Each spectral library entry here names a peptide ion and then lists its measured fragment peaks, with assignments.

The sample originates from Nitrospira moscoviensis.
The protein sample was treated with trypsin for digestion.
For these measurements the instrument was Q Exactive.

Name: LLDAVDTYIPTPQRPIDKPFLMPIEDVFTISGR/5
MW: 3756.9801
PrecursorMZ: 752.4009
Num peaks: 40
265.117 98 TY internal
286.138 153 DAV internal
300.154 111 LDA internal
319.171 380 y3
342.202 254 b3
358.211 141 PFL internal
362.133 198 DTY-H2O internal
380.143 145 DTY internal
399.222 163 LDAV internal
413.237 190 b4
432.255 483 y4
455.211 189 PIED internal
486.305 113 KPFL internal
512.307 110 b5
533.303 713 y5
596.842 118
617.330 167 y11^2
662.362 343 y6-H2O
680.370 770 y6
707.382 132 PQRPID internal
710.366 103 b7-H2O
728.378 150 b7
761.418 254
779.444 163 y7
819.397 123
873.433 116 b8-H2O
889.461 120
891.442 160 b8
894.463 208 y8
905.477 280
918.823 210 y24^3
988.513 217
1023.505 247 y9
1033.571 106
1136.583 97 y10
1215.630 99 y32^3
1233.641 999 y11
1323.719 198
1364.681 215 y12
1521.812 191
Confidence: almost certain, 99%